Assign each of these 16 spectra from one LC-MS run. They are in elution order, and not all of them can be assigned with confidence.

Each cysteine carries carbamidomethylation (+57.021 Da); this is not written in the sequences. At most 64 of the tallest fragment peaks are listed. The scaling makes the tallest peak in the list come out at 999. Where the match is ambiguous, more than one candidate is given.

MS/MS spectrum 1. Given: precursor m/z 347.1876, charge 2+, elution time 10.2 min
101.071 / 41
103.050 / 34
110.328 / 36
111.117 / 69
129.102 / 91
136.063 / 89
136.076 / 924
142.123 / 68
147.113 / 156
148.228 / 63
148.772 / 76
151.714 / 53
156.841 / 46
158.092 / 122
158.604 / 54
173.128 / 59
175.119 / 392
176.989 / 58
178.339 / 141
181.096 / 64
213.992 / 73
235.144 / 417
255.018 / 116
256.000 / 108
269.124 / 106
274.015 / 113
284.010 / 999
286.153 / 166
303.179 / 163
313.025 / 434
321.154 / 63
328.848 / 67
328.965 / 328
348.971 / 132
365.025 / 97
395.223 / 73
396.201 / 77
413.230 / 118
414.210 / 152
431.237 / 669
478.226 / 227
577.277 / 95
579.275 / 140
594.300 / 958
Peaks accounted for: no ion series assigned
Best hit: unknown

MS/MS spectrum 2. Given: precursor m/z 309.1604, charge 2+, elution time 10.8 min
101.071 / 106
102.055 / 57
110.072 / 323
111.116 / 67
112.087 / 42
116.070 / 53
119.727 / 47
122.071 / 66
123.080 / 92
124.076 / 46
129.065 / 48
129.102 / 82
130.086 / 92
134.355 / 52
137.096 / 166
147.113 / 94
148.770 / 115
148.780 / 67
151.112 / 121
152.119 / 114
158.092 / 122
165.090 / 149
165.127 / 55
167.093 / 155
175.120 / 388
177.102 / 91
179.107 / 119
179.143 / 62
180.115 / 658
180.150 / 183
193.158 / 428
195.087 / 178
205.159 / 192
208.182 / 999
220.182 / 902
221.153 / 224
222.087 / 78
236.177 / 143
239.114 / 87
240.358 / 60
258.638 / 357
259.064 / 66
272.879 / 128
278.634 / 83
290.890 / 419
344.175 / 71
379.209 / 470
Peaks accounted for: no ion series assigned
Best hit: no peptide assigned

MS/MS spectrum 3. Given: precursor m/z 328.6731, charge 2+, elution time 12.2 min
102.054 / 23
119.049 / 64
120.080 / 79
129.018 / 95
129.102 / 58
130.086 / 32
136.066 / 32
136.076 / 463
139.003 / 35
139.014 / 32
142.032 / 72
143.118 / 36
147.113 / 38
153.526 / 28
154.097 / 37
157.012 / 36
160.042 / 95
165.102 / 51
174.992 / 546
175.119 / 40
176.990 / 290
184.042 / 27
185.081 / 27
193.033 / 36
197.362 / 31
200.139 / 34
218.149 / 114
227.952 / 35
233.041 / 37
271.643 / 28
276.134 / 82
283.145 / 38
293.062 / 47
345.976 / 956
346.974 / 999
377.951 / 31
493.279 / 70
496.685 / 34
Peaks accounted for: no ion series assigned
Best hit: unknown

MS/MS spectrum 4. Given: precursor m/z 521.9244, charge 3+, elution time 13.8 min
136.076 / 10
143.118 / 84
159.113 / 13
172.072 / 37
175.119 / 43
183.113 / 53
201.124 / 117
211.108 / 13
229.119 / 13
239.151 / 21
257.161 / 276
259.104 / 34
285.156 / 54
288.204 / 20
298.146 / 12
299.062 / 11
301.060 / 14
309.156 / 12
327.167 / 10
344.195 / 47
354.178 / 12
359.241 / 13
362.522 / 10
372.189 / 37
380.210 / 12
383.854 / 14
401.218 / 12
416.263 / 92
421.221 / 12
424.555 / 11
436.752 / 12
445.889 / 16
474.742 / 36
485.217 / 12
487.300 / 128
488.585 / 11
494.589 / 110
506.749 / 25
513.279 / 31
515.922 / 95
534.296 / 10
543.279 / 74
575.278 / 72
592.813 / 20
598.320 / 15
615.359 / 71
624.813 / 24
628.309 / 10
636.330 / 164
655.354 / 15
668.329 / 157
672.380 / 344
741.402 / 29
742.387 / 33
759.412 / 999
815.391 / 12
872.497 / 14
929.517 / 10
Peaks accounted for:
mz,ion
136.076,imm. Y
175.119,y1
201.124,a2
211.108,b2-H2O
229.119,b2
421.221,y3-CH4SO
445.889,y10+++
485.217,y3
506.749,y7++
515.922,precursor-H2O+++
543.279,y8-CH4SO++
575.278,y8++
592.813,y9-CH4SO++
624.813,y9++
636.330,y10-CH4SO++
668.329,y10++
Best hit: EVSVHREEIYM(ox)R
Chance of being right: 0.99
PTMs: oxidation on M11 | Bond coverage: 6 of 11 | Species: Vibrio cholerae

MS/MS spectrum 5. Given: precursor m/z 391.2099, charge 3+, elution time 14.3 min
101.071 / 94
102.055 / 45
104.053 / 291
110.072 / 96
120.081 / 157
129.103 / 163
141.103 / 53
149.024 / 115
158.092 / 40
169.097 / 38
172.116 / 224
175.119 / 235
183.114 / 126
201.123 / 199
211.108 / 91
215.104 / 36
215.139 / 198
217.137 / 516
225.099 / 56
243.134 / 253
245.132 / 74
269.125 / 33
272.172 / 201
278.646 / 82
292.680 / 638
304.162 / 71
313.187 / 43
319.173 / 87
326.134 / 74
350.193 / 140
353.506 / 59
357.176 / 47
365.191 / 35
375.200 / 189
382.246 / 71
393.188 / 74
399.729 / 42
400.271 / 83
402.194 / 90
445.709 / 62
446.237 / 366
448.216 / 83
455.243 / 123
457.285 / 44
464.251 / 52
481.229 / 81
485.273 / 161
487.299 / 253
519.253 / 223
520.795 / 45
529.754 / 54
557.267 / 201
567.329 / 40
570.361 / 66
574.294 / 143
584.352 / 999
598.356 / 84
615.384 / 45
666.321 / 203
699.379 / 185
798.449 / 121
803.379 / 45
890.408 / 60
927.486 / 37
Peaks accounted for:
mz,ion
102.055,imm. E
104.053,imm. M
158.092,y1-NH3
175.119,y1
215.104,VD internal
215.139,LE-CO internal
217.137,a2
243.134,LE internal
245.132,b2
272.172,y2
292.680,y5++
313.187,PSK internal
350.193,y6++
399.729,y7++
400.271,y3
455.243,y8-H2O++
464.251,y8++
487.299,y4
520.795,y9++
567.329,y5-NH3
584.352,y5
699.379,y6
798.449,y7
927.486,y8
Best hit: MLEVDPSKPR
Chance of being right: 0.99
PTMs: none | Bond coverage: 9 of 9 | Species: Vibrio cholerae
Probable second peptide in the scan: KIADGLQAAER, charge 3, m/z 391.22; its peaks: y2 304.162, y3 375.200, y4 446.237, b5 485.273, y5 574.294, b6 598.356

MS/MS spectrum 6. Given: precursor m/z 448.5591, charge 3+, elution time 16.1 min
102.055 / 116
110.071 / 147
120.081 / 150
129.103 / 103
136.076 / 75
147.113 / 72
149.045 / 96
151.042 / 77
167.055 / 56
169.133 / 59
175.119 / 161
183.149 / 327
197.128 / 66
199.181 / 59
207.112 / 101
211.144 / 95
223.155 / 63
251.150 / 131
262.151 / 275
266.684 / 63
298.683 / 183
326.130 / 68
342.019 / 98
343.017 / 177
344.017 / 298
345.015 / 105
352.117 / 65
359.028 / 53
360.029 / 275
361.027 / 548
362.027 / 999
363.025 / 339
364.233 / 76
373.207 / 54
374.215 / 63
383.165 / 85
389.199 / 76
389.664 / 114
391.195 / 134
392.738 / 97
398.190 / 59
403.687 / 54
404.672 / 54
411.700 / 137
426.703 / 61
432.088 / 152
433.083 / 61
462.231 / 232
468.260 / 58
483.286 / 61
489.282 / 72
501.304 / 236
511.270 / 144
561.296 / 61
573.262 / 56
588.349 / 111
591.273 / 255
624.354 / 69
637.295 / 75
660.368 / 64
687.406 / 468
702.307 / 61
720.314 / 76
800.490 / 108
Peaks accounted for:
mz,ion
102.055,imm. E
110.071,imm. H
175.119,y1
199.181,a2
262.151,y2
364.233,b3
391.195,y3
462.231,y4
511.270,b4
573.262,y5-H2O
591.273,y5
624.354,b5
702.307,y6-H2O
720.314,y6
Best hit: ILHM(ox)IEEAESR
Chance of being right: 0.99
PTMs: oxidation on M4 | Bond coverage: 8 of 10 | Species: Vibrio cholerae

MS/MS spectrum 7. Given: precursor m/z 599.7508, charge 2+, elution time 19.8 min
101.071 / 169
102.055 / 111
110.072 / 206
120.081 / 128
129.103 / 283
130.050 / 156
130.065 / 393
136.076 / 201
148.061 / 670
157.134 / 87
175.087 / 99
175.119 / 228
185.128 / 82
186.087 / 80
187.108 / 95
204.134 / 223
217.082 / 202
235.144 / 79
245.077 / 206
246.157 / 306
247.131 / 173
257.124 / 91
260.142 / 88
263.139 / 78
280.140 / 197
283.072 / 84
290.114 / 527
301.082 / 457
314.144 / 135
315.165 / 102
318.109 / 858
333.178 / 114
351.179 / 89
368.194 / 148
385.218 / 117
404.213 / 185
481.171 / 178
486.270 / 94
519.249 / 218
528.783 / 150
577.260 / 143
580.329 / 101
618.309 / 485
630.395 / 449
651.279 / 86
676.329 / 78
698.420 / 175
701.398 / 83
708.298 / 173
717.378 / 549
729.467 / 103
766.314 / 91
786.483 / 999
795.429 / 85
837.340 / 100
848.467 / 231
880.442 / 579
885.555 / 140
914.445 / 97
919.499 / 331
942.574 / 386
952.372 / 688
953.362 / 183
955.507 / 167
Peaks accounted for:
mz,ion
102.055,imm. E
120.081,imm. F
130.050,y1-H2O
148.061,y1
217.082,a2
245.077,b2
247.131,y2
651.279,b5
766.314,b6
837.340,b7
952.372,b8
Best hit: DEMKFDADVE
Chance of being right: 0.99
PTMs: none | Bond coverage: 6 of 9 | Species: Vibrio cholerae
Probable second peptide in the scan: AAHAFNLLDAR, charge 2, m/z 599.82; its peaks: y1 175.119, y2 246.157, b3 280.140, b4 351.179, y6 701.398, y7 848.467, y8 919.499

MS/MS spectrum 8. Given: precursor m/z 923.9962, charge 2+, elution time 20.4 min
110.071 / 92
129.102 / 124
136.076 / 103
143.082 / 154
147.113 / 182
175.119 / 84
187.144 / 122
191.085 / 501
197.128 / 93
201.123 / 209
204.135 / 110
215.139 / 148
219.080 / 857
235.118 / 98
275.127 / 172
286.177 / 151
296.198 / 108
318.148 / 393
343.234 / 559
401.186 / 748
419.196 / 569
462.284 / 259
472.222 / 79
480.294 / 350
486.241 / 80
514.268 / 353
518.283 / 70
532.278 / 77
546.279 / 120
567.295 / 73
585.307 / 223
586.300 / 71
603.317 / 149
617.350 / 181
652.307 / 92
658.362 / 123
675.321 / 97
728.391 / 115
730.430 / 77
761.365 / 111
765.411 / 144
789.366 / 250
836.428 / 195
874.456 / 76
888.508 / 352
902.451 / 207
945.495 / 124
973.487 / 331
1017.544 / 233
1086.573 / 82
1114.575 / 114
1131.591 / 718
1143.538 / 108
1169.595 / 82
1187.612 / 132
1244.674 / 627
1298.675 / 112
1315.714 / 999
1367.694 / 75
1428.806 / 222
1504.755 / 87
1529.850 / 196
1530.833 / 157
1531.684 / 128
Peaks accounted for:
mz,ion
110.071,imm. H
129.102,y1-H2O
147.113,y1
187.144,TI-CO internal
191.085,a2
197.128,PV internal
201.123,VT internal
215.139,TI internal
219.080,b2
235.118,HP internal
275.127,HH internal
286.177,TIA internal
318.148,b3
343.234,y3
401.186,b4-H2O
419.196,b4
462.284,y4-H2O
480.294,y4
514.268,b5-H2O
532.278,b5
585.307,b6-H2O
603.317,b6
617.350,y5
658.362,y12++
730.430,y6
765.411,y14++
888.508,y8
1017.544,y9
1114.575,y10-NH3
1131.591,y10
1244.674,y11
1298.675,y12-NH3
1315.714,y12
1367.694,b13
1428.806,y13
1504.755,b14
1529.850,y14
Best hit: SMVTIALNEGTLHHPVK
Chance of being right: 0.99
PTMs: none | Bond coverage: 13 of 16 | Species: Vibrio cholerae

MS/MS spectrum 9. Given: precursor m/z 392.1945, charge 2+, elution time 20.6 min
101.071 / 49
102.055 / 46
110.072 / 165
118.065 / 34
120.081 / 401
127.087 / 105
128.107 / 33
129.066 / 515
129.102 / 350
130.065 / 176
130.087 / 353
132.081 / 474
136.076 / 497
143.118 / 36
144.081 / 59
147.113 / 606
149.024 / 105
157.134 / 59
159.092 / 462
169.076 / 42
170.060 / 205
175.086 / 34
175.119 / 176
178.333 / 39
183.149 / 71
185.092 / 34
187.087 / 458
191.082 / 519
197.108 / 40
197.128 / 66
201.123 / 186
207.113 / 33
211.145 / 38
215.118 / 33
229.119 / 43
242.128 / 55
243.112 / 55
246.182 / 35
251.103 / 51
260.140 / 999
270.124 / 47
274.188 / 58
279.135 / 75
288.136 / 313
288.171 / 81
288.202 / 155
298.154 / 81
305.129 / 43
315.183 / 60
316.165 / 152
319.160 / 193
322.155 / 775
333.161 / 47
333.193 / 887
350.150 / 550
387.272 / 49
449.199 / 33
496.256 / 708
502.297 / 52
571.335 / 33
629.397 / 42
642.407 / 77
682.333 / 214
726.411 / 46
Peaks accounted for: no ion series assigned
Best hit: none found

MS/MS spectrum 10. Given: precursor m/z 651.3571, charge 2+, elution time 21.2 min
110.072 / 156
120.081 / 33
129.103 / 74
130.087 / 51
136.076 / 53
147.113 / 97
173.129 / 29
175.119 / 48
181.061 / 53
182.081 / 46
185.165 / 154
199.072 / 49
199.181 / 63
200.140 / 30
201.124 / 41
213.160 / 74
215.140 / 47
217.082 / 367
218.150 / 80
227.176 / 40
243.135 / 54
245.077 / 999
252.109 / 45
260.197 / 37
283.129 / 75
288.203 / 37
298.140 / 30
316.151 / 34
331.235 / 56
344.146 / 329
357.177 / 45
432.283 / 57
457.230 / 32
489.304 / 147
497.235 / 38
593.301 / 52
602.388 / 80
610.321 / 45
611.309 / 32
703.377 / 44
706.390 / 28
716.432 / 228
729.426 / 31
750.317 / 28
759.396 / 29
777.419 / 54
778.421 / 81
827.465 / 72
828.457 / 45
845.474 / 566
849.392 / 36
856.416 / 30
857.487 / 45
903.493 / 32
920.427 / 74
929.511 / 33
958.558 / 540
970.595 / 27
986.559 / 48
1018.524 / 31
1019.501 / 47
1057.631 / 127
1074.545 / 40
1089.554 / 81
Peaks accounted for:
mz,ion
129.103,y1-H2O
130.087,y1-NH3
147.113,y1
185.165,VI-CO internal
200.140,y2-H2O
201.124,y2-NH3
213.160,VI internal
215.140,TI internal
217.082,a2
218.150,y2
243.135,IE internal
245.077,b2
316.151,a3
331.235,y3
344.146,b3
357.177,IEN internal
432.283,y4
457.230,b4
489.304,y5
602.388,y6
716.432,y7
827.465,y8-H2O
845.474,y8
958.558,y9
1057.631,y10
Best hit: DEVIENLGTIAK
Chance of being right: 0.90
PTMs: none | Bond coverage: 10 of 11

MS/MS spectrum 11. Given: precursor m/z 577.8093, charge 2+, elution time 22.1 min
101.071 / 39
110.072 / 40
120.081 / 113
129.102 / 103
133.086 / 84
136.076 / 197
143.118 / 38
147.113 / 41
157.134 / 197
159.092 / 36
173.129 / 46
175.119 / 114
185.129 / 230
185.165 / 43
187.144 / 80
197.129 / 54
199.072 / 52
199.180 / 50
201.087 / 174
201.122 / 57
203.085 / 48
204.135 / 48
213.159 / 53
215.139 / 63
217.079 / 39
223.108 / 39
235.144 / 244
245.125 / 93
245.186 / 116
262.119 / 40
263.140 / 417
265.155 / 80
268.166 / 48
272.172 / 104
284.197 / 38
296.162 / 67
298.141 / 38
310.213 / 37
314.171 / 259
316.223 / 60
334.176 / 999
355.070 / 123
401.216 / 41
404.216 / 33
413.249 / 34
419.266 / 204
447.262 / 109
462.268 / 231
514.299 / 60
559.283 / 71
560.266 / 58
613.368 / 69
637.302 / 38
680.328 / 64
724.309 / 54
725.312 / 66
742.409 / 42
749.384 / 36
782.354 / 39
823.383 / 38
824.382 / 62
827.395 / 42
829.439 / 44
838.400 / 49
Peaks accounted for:
mz,ion
101.071,imm. Q
175.119,y1
272.172,y2
401.216,y3
514.299,y4
613.368,y5
742.409,y6
829.439,y7
Best hit: (pyro)-QTLSEVIEPR
Chance of being right: 0.90
PTMs: cyclisation to pyroglutamate on the N-terminus | Bond coverage: 7 of 9 | Species: Vibrio cholerae

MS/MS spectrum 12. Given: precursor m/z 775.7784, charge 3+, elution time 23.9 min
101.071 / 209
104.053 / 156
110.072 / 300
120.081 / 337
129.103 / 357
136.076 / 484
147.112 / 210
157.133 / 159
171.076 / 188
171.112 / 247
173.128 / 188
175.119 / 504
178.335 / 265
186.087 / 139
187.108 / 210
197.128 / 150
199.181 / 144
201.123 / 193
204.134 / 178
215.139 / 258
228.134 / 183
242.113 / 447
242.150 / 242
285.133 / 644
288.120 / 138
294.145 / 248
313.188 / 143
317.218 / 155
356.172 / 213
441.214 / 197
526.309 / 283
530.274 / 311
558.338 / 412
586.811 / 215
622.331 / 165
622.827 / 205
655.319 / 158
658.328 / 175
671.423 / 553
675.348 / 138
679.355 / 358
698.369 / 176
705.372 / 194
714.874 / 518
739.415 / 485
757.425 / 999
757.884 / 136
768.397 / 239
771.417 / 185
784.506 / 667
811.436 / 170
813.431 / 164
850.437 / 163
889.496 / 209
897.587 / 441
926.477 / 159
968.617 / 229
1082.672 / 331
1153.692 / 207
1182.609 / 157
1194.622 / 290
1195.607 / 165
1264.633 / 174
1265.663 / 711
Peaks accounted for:
mz,ion
110.072,imm. H
120.081,imm. F
171.112,b2
175.119,y1
242.150,b3
313.188,NVV internal
530.274,b10++
558.338,y5
586.811,b11++
622.331,b12++
655.319,b6
671.423,y6
679.355,b13++
714.874,b14++
768.397,b7
771.417,b15++
784.506,y7
897.587,y8
968.617,y9
1082.672,y10
1153.692,y11
Best hit: IGAEFHLPHGLANALLIANVVR
Chance of being right: 0.99
PTMs: none | Bond coverage: 13 of 21 | Species: Vibrio cholerae

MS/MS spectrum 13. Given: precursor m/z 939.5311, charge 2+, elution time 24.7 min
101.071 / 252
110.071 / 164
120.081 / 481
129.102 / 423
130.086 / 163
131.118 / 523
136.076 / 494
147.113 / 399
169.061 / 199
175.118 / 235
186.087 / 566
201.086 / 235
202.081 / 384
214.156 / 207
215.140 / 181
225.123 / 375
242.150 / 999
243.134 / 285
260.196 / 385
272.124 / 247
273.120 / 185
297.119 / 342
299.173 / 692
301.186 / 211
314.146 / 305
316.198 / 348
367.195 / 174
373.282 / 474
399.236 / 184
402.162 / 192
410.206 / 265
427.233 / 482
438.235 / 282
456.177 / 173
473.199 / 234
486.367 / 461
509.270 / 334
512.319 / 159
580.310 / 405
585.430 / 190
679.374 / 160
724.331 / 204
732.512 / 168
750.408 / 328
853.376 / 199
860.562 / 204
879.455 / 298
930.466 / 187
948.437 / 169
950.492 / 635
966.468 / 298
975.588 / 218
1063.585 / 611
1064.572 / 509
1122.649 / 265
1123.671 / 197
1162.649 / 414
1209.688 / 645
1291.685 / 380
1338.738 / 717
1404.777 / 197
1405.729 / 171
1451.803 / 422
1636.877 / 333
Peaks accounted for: no ion series assigned
Best hit: no reliable match
Several fragments fit a peptide of similar m/z: SNAEALEVIAEAVAAAGYK, charge 2, m/z 938.99; its peaks: y1 147.113, b2 202.081, b3 273.120, y3 367.195, b4 402.162, y4 438.235, b5 473.199, y5 509.270, y6 580.310, y7 679.374, y9 879.455, y10 950.492, y11 1063.585, y12 1162.649, y13 1291.685, y14 1404.777

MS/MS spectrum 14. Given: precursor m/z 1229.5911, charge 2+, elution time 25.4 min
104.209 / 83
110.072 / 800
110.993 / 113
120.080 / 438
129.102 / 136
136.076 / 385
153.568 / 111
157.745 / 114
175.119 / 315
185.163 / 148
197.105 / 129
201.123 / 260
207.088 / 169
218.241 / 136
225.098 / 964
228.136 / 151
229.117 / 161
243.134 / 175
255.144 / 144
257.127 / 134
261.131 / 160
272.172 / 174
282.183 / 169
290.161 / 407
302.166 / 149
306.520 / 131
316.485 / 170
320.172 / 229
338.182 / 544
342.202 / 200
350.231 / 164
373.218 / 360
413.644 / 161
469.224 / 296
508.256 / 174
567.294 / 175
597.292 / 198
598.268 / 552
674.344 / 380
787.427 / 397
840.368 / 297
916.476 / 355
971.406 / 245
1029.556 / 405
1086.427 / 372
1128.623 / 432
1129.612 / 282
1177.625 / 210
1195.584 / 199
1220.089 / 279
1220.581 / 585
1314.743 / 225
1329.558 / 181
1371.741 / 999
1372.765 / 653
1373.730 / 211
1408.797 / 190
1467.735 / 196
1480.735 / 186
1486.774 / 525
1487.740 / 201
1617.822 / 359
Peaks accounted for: no ion series assigned
Best hit: unidentified
Several fragments fit a peptide of similar m/z: HSIMENQMDGSVVLEITAETPR, charge 2, m/z 1229.10; its peaks: y1 175.119, b2 225.098, y2 272.172, b3 338.182, y3 373.218, b4 469.224, b5 598.268, y6 674.344, y7 787.427, b7 840.368, y8 916.476, b8 971.406, y9 1029.556, b9 1086.427, y10 1128.623, b12 1329.558, y13 1371.741, y14 1486.774, y15 1617.822

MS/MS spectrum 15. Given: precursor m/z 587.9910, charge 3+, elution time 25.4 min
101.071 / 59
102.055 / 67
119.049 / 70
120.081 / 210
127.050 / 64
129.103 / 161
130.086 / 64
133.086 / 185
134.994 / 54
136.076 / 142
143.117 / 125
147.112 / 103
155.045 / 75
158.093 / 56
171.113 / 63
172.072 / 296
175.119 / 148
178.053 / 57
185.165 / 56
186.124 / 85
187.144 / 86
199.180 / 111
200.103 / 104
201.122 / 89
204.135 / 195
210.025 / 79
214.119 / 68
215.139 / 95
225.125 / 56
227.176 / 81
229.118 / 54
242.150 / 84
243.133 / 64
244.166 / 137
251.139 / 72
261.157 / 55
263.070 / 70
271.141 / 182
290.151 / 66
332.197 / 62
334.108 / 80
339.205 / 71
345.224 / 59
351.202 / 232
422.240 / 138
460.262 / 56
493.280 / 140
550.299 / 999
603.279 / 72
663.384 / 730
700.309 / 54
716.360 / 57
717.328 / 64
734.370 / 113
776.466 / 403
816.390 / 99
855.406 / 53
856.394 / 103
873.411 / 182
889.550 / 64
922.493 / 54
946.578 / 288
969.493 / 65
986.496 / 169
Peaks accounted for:
mz,ion
120.081,imm. F
129.103,y1-H2O
130.086,y1-NH3
143.117,AV-CO internal
147.112,y1
155.045,b2-NH3
171.113,AV internal
172.072,b2
186.124,y2-H2O
199.180,II-CO internal
200.103,GAA internal
201.122,ID-CO internal
204.135,y2
214.119,NV internal
227.176,II internal
229.118,ID internal
242.150,IGA internal
263.070,DM(ox) internal
271.141,b3
290.151,AAF internal
332.197,y7++
334.108,DM(ox)A internal
351.202,y3
422.240,y4
493.280,y5
550.299,y6
663.384,y7
700.309,b7-NH3
717.328,b7
776.466,y8
816.390,b8
855.406,b9-H2O
856.394,b9-NH3
873.411,b9
889.550,y9
946.578,y10
986.496,b10
Best hit: GNVIDM(ox)AVGIIIGAAFGK
Chance of being right: 0.99
PTMs: oxidation on M6 | Bond coverage: 13 of 17 | Species: Vibrio cholerae

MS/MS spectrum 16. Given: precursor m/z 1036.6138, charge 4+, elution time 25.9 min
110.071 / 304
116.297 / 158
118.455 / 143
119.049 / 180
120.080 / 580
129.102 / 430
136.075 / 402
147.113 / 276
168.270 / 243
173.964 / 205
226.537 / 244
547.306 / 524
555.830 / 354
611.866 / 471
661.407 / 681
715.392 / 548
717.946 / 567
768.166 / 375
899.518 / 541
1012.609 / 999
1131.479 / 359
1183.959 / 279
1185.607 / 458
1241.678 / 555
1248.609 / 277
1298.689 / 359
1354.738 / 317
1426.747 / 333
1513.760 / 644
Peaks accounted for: no ion series assigned
Best hit: no confident match

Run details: Organism(s): Vibrio cholerae O1 biovar El Tor str. N16961. Sample conditions: strain: N16961; material: membrane fraction; fraction: gel band 10. Enzyme used for proteolysis: trypsin. The peptides were measured on Orbitrap Fusion Lumos.